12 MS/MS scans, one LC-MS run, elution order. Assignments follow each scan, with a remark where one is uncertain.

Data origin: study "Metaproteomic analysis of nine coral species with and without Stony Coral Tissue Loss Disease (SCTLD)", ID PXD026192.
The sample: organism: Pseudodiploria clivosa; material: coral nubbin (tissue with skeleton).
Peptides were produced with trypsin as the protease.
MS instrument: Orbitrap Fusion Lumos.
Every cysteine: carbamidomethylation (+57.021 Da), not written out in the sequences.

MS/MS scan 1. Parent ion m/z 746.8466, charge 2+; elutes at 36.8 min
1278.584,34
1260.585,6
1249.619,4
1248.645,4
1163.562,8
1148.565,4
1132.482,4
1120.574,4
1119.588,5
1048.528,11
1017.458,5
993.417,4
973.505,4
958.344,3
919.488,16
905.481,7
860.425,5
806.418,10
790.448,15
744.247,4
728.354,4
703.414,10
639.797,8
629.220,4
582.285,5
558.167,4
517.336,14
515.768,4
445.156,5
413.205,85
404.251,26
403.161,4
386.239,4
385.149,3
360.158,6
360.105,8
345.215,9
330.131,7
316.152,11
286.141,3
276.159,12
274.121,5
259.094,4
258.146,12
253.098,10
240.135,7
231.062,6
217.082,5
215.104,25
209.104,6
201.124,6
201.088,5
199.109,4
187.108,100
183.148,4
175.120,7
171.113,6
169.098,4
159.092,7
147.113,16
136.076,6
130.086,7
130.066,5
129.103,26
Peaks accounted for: none made
Best hit: no peptide assigned
Observed mass: 1491.679 Da

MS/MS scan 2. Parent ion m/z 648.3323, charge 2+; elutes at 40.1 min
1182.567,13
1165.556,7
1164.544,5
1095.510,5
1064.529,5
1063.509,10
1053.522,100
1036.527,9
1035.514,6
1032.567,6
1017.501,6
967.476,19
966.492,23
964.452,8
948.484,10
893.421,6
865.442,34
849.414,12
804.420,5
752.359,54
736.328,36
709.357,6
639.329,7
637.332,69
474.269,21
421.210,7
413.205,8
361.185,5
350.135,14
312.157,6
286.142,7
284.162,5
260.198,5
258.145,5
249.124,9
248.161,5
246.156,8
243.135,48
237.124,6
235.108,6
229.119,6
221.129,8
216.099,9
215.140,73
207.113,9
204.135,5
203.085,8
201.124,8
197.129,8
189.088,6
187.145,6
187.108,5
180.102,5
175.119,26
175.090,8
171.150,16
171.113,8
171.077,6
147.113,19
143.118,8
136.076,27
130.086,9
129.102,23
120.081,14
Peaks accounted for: 175.119 = y1 | 474.269 = y4 | 637.332 = y5 | 752.359 = y6 | 865.442 = y7 | 966.492 = y8 | 1053.522 = y9 | 1182.567 = y10 | 243.135 = b2 | 948.484 = y8-H2O | 1035.514 = y9-H2O | 312.157 = b3-H2O | 413.205 = b4-H2O | 215.140 = a2 | 639.329 = parent-H2O^2 | 143.118 = internal-GL-CO | 171.077 = internal-ST-H2O | 171.113 = internal-GL | 189.088 = internal-ST | 201.124 = internal-LN[Deamidated]-CO | 229.119 = internal-LN[Deamidated] | 136.076 = Y immonium
Best hit: LESTLN[Deamidated]YGLER
Estimated confidence: 0.99
PTMs: deamidation on N6 | Observed mass: 1294.650 Da

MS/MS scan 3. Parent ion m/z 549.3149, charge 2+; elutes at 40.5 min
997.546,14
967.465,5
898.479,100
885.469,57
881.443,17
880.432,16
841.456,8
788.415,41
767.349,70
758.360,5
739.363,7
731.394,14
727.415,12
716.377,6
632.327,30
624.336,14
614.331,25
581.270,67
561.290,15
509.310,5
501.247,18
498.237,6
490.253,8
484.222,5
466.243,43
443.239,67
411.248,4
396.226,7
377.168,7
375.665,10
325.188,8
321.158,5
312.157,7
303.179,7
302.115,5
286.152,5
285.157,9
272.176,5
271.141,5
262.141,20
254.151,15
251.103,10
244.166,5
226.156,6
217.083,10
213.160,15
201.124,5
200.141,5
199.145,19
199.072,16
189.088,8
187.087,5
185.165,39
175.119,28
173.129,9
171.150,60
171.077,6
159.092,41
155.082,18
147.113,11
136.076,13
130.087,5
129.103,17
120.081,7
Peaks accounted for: 175.119 = y1 | 501.247 = y3 | 614.331 = y4 | 727.415 = y5 | 841.456 = y6 | 898.479 = y7 | 997.546 = y8 | 199.145 = b2 | 321.158 = y2-NH3 | 484.222 = y3-NH3 | 171.150 = a2 | 271.141 = internal-VGN | 285.157 = internal-GNL | 136.076 = Y immonium
Best hit: VVGNLIYYR via the M+1 peak
Estimated confidence: 0.99
PTMs: none | Observed mass: 1096.615 Da (M+1 peak)

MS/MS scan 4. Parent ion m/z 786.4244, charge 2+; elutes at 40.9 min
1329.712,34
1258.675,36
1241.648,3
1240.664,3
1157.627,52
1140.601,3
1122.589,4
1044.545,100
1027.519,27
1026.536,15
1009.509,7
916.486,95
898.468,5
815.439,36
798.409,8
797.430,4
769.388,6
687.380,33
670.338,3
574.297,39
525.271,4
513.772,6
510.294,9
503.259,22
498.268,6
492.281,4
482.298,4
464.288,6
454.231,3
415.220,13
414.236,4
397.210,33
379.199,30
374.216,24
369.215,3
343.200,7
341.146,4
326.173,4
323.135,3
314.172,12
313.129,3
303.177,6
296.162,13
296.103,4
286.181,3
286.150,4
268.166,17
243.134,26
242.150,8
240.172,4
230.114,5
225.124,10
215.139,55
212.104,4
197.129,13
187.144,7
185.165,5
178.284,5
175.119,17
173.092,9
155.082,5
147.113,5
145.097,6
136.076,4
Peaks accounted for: 175.119 = y1 | 303.177 = y2 | 374.216 = y3 | 574.297 = y5 | 687.380 = y6 | 815.439 = y7 | 916.486 = y8 | 1044.545 = y9 | 1157.627 = y10 | 1258.675 = y11 | 1329.712 = y12 | 243.134 = b2 | 314.172 = b3 | 415.220 = b4 | 286.150 = y2-NH3 | 797.430 = y7-H2O | 798.409 = y7-NH3 | 898.468 = y8-H2O | 1026.536 = y9-H2O | 1027.519 = y9-NH3 | 513.772 = y9-H2O^2 | 1140.601 = y10-NH3 | 1240.664 = y11-H2O | 1241.648 = y11-NH3 | 225.124 = b2-H2O | 296.162 = b3-H2O | 397.210 = b4-H2O | 510.294 = b5-H2O | 215.139 = a2 | 286.181 = a3 | 145.097 = internal-AT-CO | 155.082 = internal-AT-H2O | 173.092 = internal-AT | 212.104 = internal-QT-H2O | 230.114 = internal-QT | 242.150 = internal-LQ | 343.200 = internal-TLQ | 414.236 = internal-ATLQ
Best hit: EIATLQTQLGE[Methyl]AQR
Estimated confidence: 0.75
Competing matches: something else (0.25)
Observed mass: 1570.834 Da

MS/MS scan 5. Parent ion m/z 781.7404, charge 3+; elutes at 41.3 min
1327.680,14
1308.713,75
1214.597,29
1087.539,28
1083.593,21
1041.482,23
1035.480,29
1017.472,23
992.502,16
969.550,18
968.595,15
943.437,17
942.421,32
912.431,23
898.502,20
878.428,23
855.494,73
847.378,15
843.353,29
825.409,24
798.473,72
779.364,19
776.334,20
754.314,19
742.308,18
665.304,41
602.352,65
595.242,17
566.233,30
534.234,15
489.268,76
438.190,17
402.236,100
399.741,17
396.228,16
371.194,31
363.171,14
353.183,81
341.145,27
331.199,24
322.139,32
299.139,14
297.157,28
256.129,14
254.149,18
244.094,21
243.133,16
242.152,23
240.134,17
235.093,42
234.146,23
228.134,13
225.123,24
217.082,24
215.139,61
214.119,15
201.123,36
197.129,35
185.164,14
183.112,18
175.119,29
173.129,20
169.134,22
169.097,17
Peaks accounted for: 234.146 = y2 | 402.236 = y4 | 489.268 = y5 | 602.352 = y6 | 798.473 = y8 | 399.741 = y8^2 | 855.494 = y9 | 968.595 = y10 | 1083.593 = y11 | 1308.713 = y14 | 243.133 = b2 | 371.194 = b3 | 1035.480 = b9 | 225.123 = b2-H2O | 353.183 = b3-H2O | 1017.472 = b9-H2O | 215.139 = a2 | 169.097 = internal-PA | 169.134 = internal-PV-CO | 173.129 = internal-IS-CO | 183.112 = internal-IS-H2O | 197.129 = internal-PV | 201.123 = internal-IS | 214.119 = internal-VN | 228.134 = internal-QV | 242.152 = internal-LQ | 244.094 = internal-NE | 254.149 = internal-GPV | 256.129 = internal-SPA | 341.145 = internal-PGAD
Best hit: Q[Deamidated]LQVNEGHQPGADLGPVISPASK
Estimated confidence: 0.85
Competing matches: something else (0.15)
PTMs: deamidation on Q1 | Observed mass: 2342.199 Da

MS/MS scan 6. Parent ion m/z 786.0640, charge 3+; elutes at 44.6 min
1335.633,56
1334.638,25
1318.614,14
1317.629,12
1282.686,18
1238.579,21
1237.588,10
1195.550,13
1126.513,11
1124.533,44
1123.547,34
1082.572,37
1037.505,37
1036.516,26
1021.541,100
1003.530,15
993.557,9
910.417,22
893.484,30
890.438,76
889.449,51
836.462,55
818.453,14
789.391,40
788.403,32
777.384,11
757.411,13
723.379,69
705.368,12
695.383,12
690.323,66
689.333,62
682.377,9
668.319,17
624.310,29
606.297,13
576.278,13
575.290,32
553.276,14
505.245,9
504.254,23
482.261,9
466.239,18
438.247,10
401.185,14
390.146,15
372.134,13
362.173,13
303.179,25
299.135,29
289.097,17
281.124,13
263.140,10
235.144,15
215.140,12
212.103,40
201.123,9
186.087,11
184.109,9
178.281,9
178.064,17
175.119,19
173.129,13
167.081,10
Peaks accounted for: 175.119 = y1 | 303.179 = y3 | 504.254 = y5 | 575.290 = y6 | 689.333 = y7 | 788.403 = y8 | 889.449 = y9 | 1036.516 = y10 | 1123.547 = y11 | 1238.579 = y12 | 1335.633 = y13 | 668.319 = y13^2 | 466.239 = b5 | 553.276 = b6 | 624.310 = b7 | 723.379 = b8 | 836.462 = b9 | 893.484 = b10 | 1021.541 = b11 | 1317.629 = y13-H2O | 1318.614 = y13-NH3 | 606.297 = b7-H2O | 705.368 = b8-H2O | 818.453 = b9-H2O | 1003.530 = b11-H2O | 438.247 = a5 | 695.383 = a8 | 173.129 = internal-TV-CO | 186.087 = internal-GQ | 201.123 = internal-TV
Best hit: GTGLHSAVLGQPN[Deamidated]SFTVNASNAGR
Estimated confidence: 0.55
Competing matches: GTGLHSAVLGQPNSFTVN[Deamidated]ASNAGR (0.30)
Positional isomers that this scan does not fully resolve.
Observed mass: 2355.170 Da

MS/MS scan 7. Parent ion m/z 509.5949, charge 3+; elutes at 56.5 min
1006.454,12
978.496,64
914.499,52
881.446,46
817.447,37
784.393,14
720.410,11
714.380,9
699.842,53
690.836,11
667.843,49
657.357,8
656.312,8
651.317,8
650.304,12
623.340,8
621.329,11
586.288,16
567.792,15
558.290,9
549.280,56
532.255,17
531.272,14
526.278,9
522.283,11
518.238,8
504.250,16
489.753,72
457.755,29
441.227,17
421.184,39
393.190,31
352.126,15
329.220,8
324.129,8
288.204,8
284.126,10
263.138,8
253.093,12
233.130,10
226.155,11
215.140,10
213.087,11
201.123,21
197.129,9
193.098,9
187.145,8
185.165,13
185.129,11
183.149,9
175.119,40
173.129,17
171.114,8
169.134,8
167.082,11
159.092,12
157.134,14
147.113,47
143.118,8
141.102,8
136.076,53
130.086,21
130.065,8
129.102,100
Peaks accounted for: 147.113 = y1 | 621.329 = y5 | 784.393 = y6 | 881.446 = y7 | 441.227 = y7^2 | 978.496 = y8 | 489.753 = y8^2 | 651.317 = y11^2 | 699.842 = y12^2 | 226.155 = b2 | 549.280 = b5 | 504.250 = b9^2 | 690.836 = b12^2 | 129.102 = y1-H2O | 130.086 = y1-NH3 | 531.272 = b5-H2O | 532.255 = b5-NH3 | 253.093 = internal-DH | 284.126 = internal-PAD | 324.129 = internal-ADH | 421.184 = internal-PADH | 518.238 = internal-PADHP | 136.076 = Y immonium
Best hit: KPADHPPYTEMIK
Estimated confidence: 0.75
Competing matches: something else (0.25)
Observed mass: 1525.763 Da

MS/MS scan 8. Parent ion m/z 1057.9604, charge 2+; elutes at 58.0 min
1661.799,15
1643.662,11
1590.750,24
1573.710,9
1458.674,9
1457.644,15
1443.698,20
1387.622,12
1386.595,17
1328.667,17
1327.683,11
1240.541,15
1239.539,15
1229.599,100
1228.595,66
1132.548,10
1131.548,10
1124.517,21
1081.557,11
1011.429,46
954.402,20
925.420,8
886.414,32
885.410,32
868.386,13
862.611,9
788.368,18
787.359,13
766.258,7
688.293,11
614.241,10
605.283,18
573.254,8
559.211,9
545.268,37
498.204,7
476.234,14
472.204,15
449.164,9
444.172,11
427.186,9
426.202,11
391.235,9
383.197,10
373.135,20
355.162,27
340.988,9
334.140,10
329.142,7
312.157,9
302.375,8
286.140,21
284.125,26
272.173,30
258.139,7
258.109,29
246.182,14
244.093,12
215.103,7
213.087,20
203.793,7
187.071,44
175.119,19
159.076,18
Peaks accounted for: 246.182 = y2 | 476.234 = y4 | 605.283 = y5 | 954.402 = y8 | 1011.429 = y9 | 1124.517 = y10 | 1239.539 = y11 | 1386.595 = y12 | 1457.644 = y13 | 187.071 = b2 | 286.140 = b3 | 472.204 = b5 | 159.076 = a2 | 258.109 = internal-N[Deamidated]AA | 334.140 = internal-DAF | 373.135 = internal-N[Deamidated]AAD | 449.164 = internal-DAFD | 1240.541 = y11 isotope
Best hit: GEVN[Deamidated]AADAFDIGSFDEDDVK
Estimated confidence: 0.90
PTMs: deamidation on N4 | Observed mass: 2113.906 Da

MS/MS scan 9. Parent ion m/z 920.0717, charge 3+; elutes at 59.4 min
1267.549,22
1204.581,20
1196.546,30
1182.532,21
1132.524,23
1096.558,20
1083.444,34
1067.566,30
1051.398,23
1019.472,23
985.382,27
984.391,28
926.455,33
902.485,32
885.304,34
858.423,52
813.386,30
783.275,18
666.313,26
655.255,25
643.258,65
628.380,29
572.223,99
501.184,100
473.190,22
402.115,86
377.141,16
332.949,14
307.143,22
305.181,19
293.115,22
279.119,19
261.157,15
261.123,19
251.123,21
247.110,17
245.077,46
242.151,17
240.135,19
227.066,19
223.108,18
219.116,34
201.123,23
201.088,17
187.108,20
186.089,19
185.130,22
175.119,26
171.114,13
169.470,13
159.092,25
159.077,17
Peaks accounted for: 305.181 = y3 | 666.313 = y6 | 813.386 = y7 | 926.455 = y8 | 1096.558 = y10 | 247.110 = b2 | 783.275 = b6 | 201.123 = y2-NH3 | 1182.532 = y21-H2O^2 | 1051.398 = b9-H2O | 219.116 = a2
Best hit: M[Oxidation]VEYEDAQSYAEDNGLLFMETSAK via the M+1 peak
Estimated confidence: 0.80
Competing matches: M[Oxidation]VEYEDAQSYAEDN[Deamidated]GLLFMETSAK (0.10)
Deamidation and a 13C precursor both add about 1 Da.
Observed mass: 2757.193 Da (M+1 peak)

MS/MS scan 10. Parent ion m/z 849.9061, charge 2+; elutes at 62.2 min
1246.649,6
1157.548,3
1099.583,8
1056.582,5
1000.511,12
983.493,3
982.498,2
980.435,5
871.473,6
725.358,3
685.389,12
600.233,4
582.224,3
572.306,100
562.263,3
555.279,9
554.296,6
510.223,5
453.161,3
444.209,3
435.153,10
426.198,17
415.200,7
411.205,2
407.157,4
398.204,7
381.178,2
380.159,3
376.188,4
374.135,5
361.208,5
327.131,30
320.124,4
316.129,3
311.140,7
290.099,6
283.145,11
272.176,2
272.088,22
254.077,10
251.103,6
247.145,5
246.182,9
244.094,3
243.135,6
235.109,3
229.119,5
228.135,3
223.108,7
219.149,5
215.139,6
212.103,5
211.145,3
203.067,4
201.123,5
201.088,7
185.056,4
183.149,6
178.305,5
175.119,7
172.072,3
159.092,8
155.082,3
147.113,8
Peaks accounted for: 147.113 = y1 | 246.182 = y2 | 361.208 = y3 | 572.306 = y5 | 685.389 = y6 | 871.473 = y7 | 1000.511 = y8 | 1099.583 = y9 | 1246.649 = y10 | 203.067 = b2 | 290.099 = b3 | 453.161 = b4 | 600.233 = b5 | 555.279 = y5-NH3 | 982.498 = y8-H2O | 983.493 = y8-NH3 | 185.056 = b2-H2O | 272.088 = b3-H2O | 435.153 = b4-H2O | 582.224 = b5-H2O | 183.149 = internal-IP-CO | 201.123 = internal-VE-CO | 211.145 = internal-IP | 212.103 = internal-PN | 219.149 = internal-FV-CO | 223.108 = internal-SY-CO | 229.119 = internal-VE | 247.145 = internal-FV | 251.103 = internal-SY | 283.145 = internal-YF-CO | 311.140 = internal-YF | 316.129 = internal-EW | 327.131 = internal-PNN[Deamidated] | 376.188 = internal-FVE | 415.200 = internal-VEW | 426.198 = internal-PNN[Deamidated]V | 562.263 = internal-FVEW | 159.092 = W immonium
Best hit: N[Deamidated]SSYFVEWIPNN[Deamidated]VK
Estimated confidence: 0.95
PTMs: deamidation on N1 and deamidation on N12 | Observed mass: 1697.798 Da

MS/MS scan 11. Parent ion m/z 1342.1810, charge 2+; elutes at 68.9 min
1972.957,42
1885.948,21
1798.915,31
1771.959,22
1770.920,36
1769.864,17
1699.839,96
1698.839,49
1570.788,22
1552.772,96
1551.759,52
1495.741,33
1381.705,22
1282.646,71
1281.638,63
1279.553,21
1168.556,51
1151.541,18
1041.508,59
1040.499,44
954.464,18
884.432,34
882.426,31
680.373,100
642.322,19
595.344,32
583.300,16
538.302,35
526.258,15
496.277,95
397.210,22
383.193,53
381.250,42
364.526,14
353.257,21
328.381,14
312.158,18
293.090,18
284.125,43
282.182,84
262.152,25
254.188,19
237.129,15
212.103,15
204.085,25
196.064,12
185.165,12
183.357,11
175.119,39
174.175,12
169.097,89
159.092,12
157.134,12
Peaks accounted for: 175.119 = y1 | 262.152 = y2 | 538.302 = y4 | 680.373 = y6 | 882.426 = y8 | 1040.499 = y10 | 1168.556 = y11 | 1281.638 = y12 | 1495.741 = y14 | 1552.772 = y15 | 1699.839 = y16 | 1798.915 = y17 | 1885.948 = y18 | 1972.957 = y19 | 312.158 = b3 | 383.193 = b4 | 496.277 = b5 | 595.344 = b6 | 884.432 = b9 | 1151.541 = y11-NH3 | 169.097 = internal-PA | 282.182 = internal-PAI | 284.125 = internal-DPA | 381.250 = internal-PAIV | 397.210 = internal-DPAI | 1041.508 = y10 isotope | 1282.646 = y12 isotope
Best hit: VDPAIVDSSVFGN[Deamidated]VIQSASDAAYLSR via the M+1 peak
Estimated confidence: 0.75
Competing matches: VDPAIVDSSVFGNVIQSASDAAYLSR via the M+2 peak (0.15)
Deamidation and a 13C precursor both add about 1 Da.
Observed mass: 2682.347 Da (M+1 peak)

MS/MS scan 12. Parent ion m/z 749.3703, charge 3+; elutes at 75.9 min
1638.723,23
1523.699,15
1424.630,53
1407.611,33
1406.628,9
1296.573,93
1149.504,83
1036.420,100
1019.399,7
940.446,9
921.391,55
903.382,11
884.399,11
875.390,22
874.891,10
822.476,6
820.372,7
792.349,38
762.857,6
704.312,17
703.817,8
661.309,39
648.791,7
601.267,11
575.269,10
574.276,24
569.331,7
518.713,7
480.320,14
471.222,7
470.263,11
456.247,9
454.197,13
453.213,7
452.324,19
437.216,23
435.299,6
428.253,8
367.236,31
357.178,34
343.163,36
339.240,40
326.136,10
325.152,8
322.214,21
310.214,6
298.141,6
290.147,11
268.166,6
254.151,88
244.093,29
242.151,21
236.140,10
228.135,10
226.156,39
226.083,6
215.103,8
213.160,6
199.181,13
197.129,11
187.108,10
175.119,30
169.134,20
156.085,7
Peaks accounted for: none made
Best hit: unassigned
Observed mass: 2245.089 Da